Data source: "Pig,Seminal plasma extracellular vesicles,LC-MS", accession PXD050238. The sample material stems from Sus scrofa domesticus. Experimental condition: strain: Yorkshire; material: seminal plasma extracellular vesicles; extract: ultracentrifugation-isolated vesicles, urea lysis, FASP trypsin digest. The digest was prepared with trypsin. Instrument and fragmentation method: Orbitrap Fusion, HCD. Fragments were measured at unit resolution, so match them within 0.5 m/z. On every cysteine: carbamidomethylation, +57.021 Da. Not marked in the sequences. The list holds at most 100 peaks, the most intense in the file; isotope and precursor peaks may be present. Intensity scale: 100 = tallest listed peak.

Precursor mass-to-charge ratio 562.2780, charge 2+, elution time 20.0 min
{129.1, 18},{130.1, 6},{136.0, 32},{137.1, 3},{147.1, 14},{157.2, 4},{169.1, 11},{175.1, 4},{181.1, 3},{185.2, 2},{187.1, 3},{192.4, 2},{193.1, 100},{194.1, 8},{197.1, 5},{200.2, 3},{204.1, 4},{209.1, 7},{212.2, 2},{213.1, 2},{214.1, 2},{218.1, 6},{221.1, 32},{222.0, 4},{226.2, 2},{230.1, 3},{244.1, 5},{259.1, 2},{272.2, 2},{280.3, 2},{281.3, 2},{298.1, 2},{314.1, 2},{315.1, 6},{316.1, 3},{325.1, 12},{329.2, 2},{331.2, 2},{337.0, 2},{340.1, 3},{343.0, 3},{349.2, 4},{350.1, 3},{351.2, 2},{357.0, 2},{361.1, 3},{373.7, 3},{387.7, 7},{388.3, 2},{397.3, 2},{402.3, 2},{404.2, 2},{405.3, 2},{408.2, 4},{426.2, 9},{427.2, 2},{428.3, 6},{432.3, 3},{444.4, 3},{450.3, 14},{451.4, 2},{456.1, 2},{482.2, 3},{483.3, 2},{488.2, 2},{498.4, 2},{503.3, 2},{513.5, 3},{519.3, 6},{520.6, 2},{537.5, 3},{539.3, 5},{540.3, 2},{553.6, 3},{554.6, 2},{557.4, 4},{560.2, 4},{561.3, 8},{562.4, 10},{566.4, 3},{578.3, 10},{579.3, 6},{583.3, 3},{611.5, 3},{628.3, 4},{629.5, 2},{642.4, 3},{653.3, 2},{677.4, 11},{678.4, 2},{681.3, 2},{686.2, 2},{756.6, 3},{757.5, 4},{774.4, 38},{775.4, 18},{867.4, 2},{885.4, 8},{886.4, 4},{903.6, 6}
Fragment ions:
147.1 → y1
218.1 → y2
349.2 → y3
450.3 → y4
578.3 → y5
677.4 → y6
774.4 → y7
903.6 → y8
221.1 → b2
129.1 → y1-H2O
331.2 → y3-H2O
432.3 → y4-H2O
885.4 → y8-H2O
193.1 → a2
136.0 → imm. Y
451.4 → y4 iso1
678.4 → y6 iso1
Best candidate: GYEPVQTMAK
Assignment confidence: 99%
Runners-up: none
Modifications: none
Chemical formula: C49H78N12O16S
Theoretical neutral mass: 1122.5379 Da
Mass error: +3.1 ppm
Share of listed intensity explained: 49%
Measured neutral mass: 1122.541 Da
Stretches of unproven order: G1-Y2